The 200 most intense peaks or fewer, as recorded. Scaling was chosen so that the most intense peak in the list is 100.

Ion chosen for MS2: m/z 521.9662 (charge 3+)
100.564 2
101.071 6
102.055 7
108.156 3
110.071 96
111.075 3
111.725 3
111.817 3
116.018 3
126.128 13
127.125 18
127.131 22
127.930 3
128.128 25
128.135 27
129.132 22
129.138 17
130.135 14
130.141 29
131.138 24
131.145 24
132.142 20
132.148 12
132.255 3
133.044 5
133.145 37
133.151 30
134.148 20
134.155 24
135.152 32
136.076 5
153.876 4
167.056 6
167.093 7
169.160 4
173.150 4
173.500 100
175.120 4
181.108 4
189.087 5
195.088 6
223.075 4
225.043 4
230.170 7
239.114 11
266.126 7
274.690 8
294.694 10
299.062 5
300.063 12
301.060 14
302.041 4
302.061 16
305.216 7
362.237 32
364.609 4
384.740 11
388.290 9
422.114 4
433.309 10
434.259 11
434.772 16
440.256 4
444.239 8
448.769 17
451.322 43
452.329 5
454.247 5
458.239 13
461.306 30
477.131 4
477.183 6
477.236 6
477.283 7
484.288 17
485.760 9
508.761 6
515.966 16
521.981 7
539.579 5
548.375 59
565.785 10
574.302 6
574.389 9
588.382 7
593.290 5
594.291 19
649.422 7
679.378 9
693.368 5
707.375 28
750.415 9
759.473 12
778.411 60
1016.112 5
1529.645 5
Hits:
1) [+304.2071]-EC[+57.0215]LAHTPK[+304.2071], probability 99%
Modifications: a TMTpro tag on the N-terminus, carbamidomethylation on C2 and a TMTpro tag on K8
Elemental formula: C56[13C]14H116N14[15N]4O19S
Precursor error: +2.0 ppm
Cleavages seen: 7 of 7
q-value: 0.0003
Protein: Glutathione S-transferase omega-1 (Gsto1, O09131)
Position in protein: 190-197
Precursor neutral mass: 1562.877 Da
Ion assignments:
Imm-H	110.071
b4	778.411
y2	548.375
y1	451.322
reporter ion	133.145
reporter ion	135.152
reporter ion	133.151
reporter ion	130.141
b3	707.375
reporter ion	128.135
reporter ion	128.128
reporter ion	131.138
reporter ion	134.155
reporter ion	131.145
reporter ion	127.131
reporter ion	129.132
reporter ion	132.142
reporter ion	134.148
b2	594.291
reporter ion	127.125
reporter ion	129.138
precursor-H2O^3	515.966
reporter ion	130.135
b5^2	458.239
reporter ion	126.128
reporter ion	132.148
int HT	239.114
b1	434.259
y4-H2O^2	384.740
y1-H2O	433.309
a3	679.378
a4	750.415
y2^2	274.690
y3	649.422
cleaved tag	305.216
Imm-E	102.055
b6^2	508.761
Imm-C(cam)	133.044
y1 13C	452.329
Imm-H 13C	111.075

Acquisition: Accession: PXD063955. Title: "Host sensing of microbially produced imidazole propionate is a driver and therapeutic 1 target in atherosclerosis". The sample derives from Mus musculus. The protease used was trypsin. Run on Orbitrap Fusion, fragmented with HCD.